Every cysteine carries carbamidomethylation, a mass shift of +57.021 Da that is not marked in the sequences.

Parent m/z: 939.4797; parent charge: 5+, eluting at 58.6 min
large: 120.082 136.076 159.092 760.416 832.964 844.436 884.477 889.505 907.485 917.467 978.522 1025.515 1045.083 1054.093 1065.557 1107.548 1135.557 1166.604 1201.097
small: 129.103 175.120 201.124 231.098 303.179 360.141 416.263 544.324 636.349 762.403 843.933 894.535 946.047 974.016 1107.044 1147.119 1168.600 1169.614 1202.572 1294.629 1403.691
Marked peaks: 636.349 (y5), 762.403 (y13^2), 843.933 (y14^2 +Y), 917.467 (y15^2 +F), 974.016 (y16^2 +L), 1135.557 (y18^2 +YC), 129.103 (y1-H2O), 907.485 (b8-NH3), 120.082 (imm F), 136.076 (imm Y), 159.092 (imm W), 844.436 (y14^2 13C)
Potential peptides:
* KVEEVELPVEKVDIIISEWMGYCLFYESMLNTVIFARDK, low, 60%
* another sequence or form, low, 40%
Precursor neutral mass: 4692.362 Da

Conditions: The sample was sourced from Homo sapiens. Fragmentation method: HCD.